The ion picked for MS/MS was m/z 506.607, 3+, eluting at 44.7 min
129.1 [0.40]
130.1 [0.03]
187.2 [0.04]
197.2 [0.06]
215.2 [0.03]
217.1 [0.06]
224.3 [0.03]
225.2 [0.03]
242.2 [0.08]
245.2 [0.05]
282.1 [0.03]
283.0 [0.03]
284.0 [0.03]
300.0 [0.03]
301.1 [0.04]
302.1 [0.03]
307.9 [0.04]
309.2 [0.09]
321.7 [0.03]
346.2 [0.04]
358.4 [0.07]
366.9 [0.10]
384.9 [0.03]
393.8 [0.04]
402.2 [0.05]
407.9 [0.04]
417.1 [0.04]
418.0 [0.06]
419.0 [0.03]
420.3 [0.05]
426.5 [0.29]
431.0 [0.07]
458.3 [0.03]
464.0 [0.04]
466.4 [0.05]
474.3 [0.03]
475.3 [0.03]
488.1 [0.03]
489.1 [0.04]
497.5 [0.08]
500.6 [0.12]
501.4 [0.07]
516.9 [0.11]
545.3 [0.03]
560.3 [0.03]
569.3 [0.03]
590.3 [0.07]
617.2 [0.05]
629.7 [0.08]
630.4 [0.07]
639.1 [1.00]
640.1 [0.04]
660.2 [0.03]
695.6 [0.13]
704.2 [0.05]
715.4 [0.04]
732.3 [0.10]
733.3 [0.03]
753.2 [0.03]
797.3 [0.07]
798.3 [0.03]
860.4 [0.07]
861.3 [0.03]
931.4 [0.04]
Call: KQSQDQATQISKR (confidence 0.80)
Precursor neutral mass: 1516.799 Da
Assigned peaks:
b2++	129.1
y12++	695.6
p-H2O+++	500.6
y6++	366.9
y6+	732.3
y7++	402.2
y8++	466.4
b6+	715.4
y8+	931.4
y6+ isotope	733.3

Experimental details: The protein sample was treated with trypsin for digestion. Tandem mass spectra were obtained by HCD. The fragment scans are low resolution (about ±0.5 m/z).